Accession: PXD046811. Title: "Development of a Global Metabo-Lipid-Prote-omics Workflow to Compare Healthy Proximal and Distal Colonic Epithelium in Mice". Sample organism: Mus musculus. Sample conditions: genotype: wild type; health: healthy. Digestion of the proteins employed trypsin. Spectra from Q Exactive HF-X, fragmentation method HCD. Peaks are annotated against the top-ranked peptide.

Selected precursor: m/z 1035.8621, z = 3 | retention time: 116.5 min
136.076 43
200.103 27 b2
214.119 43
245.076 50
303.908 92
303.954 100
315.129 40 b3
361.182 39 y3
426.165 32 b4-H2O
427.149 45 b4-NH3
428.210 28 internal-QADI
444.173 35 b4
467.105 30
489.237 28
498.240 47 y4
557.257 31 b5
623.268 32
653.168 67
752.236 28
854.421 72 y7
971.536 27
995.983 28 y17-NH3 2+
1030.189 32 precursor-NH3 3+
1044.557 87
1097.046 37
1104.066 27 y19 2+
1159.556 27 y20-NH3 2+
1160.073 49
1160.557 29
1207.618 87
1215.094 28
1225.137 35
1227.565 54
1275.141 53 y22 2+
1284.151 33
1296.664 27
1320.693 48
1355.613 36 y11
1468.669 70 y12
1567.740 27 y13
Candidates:
  QADEITLQQADIVLVLQEEDGWLHGER: 0.90
PTMs: none | Monoisotopic mass: 3104.5415 Da | Precursor error: +7.4 ppm | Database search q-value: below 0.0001 | Source protein: Rho guanine nucleotide exchange factor 16 (Arhgef16, Q3U5C8) | Position in protein: 648-674 | Species: Mus musculus | Neutral mass: 3104.564 Da | Residues whose order the peaks leave open: Q1-A2, T6-Q8, Q9-L14, Q17-D20, G21-L23, G25-R27